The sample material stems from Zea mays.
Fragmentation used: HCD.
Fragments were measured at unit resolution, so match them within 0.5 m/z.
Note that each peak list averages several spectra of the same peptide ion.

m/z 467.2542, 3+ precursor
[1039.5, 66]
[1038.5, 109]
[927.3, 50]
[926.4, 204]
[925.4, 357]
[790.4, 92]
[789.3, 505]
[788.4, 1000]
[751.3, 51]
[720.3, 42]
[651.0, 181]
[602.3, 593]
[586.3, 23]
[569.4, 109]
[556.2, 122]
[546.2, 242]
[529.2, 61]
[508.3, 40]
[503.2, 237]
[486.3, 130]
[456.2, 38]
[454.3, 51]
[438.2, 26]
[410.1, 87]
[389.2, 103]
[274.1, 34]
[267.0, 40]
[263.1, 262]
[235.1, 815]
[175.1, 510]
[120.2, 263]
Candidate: VYVIHWVNVDR
Confidence: high
PTMs: none
Formula: C66H98N18O16
Calculated monoisotopic mass: 1398.7408 Da
Explained intensity: 81%
Assigned peaks: 788.4 [y6], 235.1 [a2], 602.3 [y5], 175.1 [y1], 789.3 [y6 isotope], 925.4 [y7], 263.1 [b2], 503.2 [y4], 926.4 [y7 isotope], 651.0 [y10 2+], 556.2 [b9 2+], 569.4 [y9 2+], 1038.5 [y8], 389.2 [y3], 1039.5 [y8 isotope], 454.3 [y7-H2O 2+]